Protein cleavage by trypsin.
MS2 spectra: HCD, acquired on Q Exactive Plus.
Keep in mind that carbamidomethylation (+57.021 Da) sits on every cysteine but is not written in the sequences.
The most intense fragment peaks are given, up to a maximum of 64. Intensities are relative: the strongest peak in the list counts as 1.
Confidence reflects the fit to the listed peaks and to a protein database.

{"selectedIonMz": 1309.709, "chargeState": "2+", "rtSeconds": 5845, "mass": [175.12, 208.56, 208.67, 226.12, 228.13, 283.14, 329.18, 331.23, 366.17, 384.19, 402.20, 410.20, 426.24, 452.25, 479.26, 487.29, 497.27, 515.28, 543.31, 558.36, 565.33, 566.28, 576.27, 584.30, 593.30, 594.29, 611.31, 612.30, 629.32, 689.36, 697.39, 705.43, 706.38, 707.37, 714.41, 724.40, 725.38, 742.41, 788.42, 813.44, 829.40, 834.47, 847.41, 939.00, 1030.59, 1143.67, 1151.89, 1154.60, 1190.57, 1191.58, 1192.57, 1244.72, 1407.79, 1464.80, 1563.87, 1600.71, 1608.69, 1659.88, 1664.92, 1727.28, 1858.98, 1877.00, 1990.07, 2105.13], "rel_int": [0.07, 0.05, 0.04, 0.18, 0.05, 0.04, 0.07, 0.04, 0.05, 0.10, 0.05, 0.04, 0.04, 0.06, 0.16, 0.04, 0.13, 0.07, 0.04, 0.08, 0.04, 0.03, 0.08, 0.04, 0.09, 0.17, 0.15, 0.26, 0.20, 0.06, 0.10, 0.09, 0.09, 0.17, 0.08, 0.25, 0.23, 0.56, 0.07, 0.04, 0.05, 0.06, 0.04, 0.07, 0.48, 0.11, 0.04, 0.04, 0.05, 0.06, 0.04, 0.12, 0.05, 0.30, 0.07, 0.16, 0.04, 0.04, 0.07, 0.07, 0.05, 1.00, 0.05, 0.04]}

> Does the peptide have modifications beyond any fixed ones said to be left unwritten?
No, none to report.

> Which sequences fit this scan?
AGATTLNIPDTVGYTLPVEFGGLIAK
Confidence: confident, 99%
Lower-ranked matches: none in contention

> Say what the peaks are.
y3 331.23 | y6 558.36 | y7 705.43 | y8 834.47 | y10 1030.59 | y11 1143.67 | y12 1244.72 | y13 1407.79 | y14 1464.80 | y15 1563.87 | y16 1664.92 | y18 1877.00 | y18²⁺ 939.00 | y19 1990.07 | b5 402.20 | b6 515.28 | b7 629.32 | b8 742.41 | b12 1154.60 | y18-H2O 1858.98 | b4-H2O 283.14 | b5-H2O 384.19 | b6-H2O 497.27 | b7-H2O 611.31 | b7-NH3 612.30 | b8-H2O 724.40 | b8-NH3 725.38 | a8 714.41 | LN internal 228.13 | TLN internal 329.18

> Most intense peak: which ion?
m/z 1877.00 is due to y18, that is, the last 18 residues (PDTVGYTLPVEFGGLIAK), charge 1+.

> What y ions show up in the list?
y3, y6, y7, y8, y10, y11, y12, y13, y14, y15, y16, y18 and y19.